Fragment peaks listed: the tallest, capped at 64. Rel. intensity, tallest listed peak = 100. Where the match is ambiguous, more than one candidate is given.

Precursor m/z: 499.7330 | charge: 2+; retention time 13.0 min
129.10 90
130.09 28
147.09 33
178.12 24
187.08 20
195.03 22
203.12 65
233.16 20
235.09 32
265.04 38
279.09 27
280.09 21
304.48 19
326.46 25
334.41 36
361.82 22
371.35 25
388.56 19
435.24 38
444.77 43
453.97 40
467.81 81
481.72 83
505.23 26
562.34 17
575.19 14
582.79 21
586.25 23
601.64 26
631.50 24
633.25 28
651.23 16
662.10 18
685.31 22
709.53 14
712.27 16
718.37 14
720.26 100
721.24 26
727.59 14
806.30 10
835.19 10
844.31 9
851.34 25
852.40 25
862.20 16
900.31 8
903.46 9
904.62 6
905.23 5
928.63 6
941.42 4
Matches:
* M(+15.99)MSQAMRK [leaning, 65%]
* MM(+15.99)SQAMRK [doubtful, 30%]
Observed mass: 997.451 Da
Labelled peaks, taking the likeliest candidate:
147.09 y1
505.23 y4
633.25 y5
720.26 y6
851.34 y7
279.09 b2
129.10 y1-H2O
835.19 b7-NH3
721.24 y6 M+1

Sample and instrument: The protease used was trypsin. Setup: Orbitrap Fusion, HCD. Fragment masses are of low resolution, good to about 0.5 m/z.